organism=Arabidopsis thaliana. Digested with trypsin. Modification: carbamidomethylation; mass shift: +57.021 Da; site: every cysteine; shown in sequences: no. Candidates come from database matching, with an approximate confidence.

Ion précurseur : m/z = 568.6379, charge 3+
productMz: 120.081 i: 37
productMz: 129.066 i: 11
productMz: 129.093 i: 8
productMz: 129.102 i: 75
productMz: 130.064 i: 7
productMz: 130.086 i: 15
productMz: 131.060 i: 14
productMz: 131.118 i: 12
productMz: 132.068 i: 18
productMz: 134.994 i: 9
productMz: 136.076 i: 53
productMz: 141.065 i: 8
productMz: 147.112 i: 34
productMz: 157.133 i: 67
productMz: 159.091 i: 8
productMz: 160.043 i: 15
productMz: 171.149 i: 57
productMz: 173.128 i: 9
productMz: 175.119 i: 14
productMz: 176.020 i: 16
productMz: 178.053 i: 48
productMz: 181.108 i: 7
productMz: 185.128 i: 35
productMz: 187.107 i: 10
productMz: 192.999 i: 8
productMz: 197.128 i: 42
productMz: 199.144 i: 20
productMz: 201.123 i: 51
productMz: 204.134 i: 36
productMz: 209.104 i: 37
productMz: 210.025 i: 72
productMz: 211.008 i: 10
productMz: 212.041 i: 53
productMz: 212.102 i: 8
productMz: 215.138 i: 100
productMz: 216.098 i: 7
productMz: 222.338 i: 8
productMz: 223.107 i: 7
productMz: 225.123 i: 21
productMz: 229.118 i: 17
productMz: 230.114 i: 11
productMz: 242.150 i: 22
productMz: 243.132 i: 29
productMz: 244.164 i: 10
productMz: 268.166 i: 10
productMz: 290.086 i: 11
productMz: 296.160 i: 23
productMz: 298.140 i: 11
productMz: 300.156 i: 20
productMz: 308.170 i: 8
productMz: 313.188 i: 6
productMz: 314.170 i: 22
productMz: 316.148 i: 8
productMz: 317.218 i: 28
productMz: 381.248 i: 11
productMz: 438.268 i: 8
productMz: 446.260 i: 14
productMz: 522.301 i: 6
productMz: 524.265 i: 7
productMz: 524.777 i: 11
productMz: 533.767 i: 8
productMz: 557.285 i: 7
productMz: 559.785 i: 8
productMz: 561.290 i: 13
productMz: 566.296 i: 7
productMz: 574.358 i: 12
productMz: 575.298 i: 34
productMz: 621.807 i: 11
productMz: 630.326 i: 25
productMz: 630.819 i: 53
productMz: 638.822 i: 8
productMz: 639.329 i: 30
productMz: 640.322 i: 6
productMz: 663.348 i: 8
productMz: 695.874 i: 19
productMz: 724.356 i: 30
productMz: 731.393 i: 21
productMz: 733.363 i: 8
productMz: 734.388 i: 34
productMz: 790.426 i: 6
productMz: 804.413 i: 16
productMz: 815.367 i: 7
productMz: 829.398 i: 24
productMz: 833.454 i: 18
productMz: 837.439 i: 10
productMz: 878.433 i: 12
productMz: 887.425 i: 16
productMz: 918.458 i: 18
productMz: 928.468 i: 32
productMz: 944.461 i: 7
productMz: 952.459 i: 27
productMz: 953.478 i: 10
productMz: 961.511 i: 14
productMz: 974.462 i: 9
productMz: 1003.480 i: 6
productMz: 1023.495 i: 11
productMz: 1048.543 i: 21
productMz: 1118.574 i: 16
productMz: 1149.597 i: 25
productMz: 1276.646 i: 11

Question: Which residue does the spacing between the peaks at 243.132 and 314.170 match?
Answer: The gap equals 71.038 and corresponds to alanine (A), which has a residue mass of 71.037.

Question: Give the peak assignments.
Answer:
y1	147.112
y2	204.134
y3	317.218
y4	446.260
y5	574.358
y6	734.388
y7	833.454
y8	961.511
y9	1048.543
y9²⁺	524.777
y10	1149.597
y10²⁺	575.298
y11²⁺	639.329
y12²⁺	695.874
y13²⁺	731.393
b2	243.132
b3	314.170
y1-H2O	129.102
y1-NH3	130.086
y2-NH3	187.107
y10-H2O²⁺	566.296
y11-H2O²⁺	630.326
y11-NH3²⁺	630.819
b2-H2O	225.123
b3-H2O	296.160
a2	215.138
internal ELG	300.156
internal ALQ	313.188

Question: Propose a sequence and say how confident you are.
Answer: ELALQTSQVCKELGK
Certainty: almost certain, 99%

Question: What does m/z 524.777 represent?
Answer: Ion: y9²⁺. m/z: 524.777. Corresponds to the last 9 residues (SQVCKELGK), charge 2+.

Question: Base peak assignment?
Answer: What appears at m/z 215.138 is a2, namely the first 2 residues (EL), charge 1+, minus CO.

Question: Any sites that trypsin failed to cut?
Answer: 1 skipped, after K11.